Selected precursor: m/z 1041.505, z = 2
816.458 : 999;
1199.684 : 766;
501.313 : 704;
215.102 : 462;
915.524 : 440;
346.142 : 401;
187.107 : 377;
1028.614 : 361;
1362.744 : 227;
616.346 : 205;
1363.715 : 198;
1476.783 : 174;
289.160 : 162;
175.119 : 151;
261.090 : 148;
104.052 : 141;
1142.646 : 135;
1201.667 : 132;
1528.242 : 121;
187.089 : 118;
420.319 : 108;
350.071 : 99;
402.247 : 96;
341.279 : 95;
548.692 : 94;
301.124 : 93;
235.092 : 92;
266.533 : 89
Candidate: DVMMENYGNLVSLDVLNR
Conf.: 0.99
Mods: none; Chemical formula: C88H144N24O30S2; Share of listed intensity explained: 83%; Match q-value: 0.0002
Peak labels: 104.052 -> Imm-M | 175.119 -> y1+ | 187.107 -> a2+ | 215.102 -> b2+ | 261.090 -> int. ME | 289.160 -> y2+ | 346.142 -> b3+ | 402.247 -> y3+ | 501.313 -> y4+ | 616.346 -> y5+ | 816.458 -> y7+ | 915.524 -> y8+ | 1028.614 -> y9+ | 1142.646 -> y10+ | 1199.684 -> y11+ | 1362.744 -> y12+ | 1476.783 -> y13+

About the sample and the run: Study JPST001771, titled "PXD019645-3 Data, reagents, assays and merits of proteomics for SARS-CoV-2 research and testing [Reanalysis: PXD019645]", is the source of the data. Sample conditions: material: cells. Cleaved with trypsin. For these measurements the instrument was Orbitrap Fusion Lumos.